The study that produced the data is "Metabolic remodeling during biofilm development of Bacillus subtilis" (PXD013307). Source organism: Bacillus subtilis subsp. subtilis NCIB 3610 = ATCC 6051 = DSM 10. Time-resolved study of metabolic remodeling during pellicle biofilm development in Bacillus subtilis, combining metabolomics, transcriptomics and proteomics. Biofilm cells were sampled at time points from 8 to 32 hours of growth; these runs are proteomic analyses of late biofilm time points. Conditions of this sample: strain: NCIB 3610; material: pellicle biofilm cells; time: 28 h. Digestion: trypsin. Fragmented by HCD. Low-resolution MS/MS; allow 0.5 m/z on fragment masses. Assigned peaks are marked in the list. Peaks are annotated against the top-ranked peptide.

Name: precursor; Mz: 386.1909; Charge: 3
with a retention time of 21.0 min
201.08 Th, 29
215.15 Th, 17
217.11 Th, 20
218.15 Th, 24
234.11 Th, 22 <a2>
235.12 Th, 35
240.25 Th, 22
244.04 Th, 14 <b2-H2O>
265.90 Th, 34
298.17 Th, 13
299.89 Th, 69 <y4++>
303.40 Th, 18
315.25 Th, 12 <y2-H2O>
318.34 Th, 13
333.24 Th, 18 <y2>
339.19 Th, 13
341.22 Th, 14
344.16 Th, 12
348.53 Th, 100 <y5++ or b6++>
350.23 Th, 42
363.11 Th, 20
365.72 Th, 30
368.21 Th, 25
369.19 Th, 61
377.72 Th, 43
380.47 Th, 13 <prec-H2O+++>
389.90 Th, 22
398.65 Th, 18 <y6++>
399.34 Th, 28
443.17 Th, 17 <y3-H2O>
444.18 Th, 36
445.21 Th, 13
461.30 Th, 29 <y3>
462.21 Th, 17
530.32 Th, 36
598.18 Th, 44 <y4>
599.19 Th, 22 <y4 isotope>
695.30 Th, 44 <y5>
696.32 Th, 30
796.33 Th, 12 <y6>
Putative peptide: C(+57.02)TVTPHQWK
Certainty: almost certain, 99%
Mods: carbamidomethylation on C1 | Elemental formula: C51H77N15O14S | Calculated monoisotopic mass: 1155.5495 Da | Precursor mass error: +1.2 ppm | Matched intensity: 39% | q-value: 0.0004 | Protein match: Alkaline phosphatase D (phoD, P42251) | Position in protein: 501-509 | Organism: Bacillus subtilis | Neutral mass: 1155.551 Da | Stretches of unproven order: C1-V3, W8-K9